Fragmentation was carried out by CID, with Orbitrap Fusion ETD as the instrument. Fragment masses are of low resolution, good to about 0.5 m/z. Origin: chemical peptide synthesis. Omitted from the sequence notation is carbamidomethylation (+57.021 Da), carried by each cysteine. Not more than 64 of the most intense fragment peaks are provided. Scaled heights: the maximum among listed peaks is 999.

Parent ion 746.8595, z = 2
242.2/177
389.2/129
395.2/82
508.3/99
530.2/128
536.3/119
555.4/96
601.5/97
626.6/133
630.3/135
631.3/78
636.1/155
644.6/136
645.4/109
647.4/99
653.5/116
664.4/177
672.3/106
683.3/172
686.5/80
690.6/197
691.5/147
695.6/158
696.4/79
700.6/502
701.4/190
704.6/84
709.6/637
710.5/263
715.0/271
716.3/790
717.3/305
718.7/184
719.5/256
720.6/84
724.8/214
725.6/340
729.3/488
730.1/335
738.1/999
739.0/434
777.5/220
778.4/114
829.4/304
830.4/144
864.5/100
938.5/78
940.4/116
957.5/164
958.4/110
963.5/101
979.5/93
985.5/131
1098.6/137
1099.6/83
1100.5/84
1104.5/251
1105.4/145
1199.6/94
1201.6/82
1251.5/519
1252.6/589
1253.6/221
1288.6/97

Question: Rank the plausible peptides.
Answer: LQFFQIGEHTSEG - high

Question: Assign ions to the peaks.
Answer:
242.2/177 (b(2))
389.2/129 (b(3))
395.2/82 (none)
508.3/99 (a(4))
530.2/128 (y(5))
536.3/119 (b(4))
555.4/96 (none)
601.5/97 (b(10)^2)
626.6/133 (y(11)^2)
630.3/135 (none)
631.3/78 (none)
636.1/155 (none)
644.6/136 (none)
645.4/109 (none)
647.4/99 (b(5)-17)
653.5/116 (none)
664.4/177 (b(5))
672.3/106 (none)
683.3/172 (none)
686.5/80 (none)
690.6/197 (y(12)^2)
691.5/147 (none)
695.6/158 (none)
696.4/79 (none)
700.6/502 (none)
701.4/190 (none)
704.6/84 (none)
709.6/637 (b(12)^2)
710.5/263 (none)
715.0/271 (none)
716.3/790 (y(7))
717.3/305 (y(7) iso1)
718.7/184 (none)
719.5/256 (none)
720.6/84 (none)
724.8/214 (none)
725.6/340 (none)
729.3/488 (none)
730.1/335 (none)
738.1/999 (prec-18^2)
739.0/434 (none)
777.5/220 (b(6))
778.4/114 (b(6) iso1)
829.4/304 (y(8))
830.4/144 (y(8) iso1)
864.5/100 (none)
938.5/78 (none)
940.4/116 (y(9)-17)
957.5/164 (y(9))
958.4/110 (y(9) iso1)
963.5/101 (b(8))
979.5/93 (none)
985.5/131 (none)
1098.6/137 (none)
1099.6/83 (none)
1100.5/84 (b(9))
1104.5/251 (y(10))
1105.4/145 (y(10) iso1)
1199.6/94 (none)
1201.6/82 (b(10))
1251.5/519 (y(11))
1252.6/589 (none)
1253.6/221 (none)
1288.6/97 (b(11))

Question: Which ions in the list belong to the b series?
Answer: b2, b3, b4, b5, b6, b8, b9, b10, b11 and b12.

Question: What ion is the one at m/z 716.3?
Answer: The peak at m/z 716.3 is y(7): the last 7 residues (GEHTSEG), charge 1+.

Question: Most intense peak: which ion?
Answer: Identity of m/z 738.1: prec-18^2 - the whole peptide after loss of water.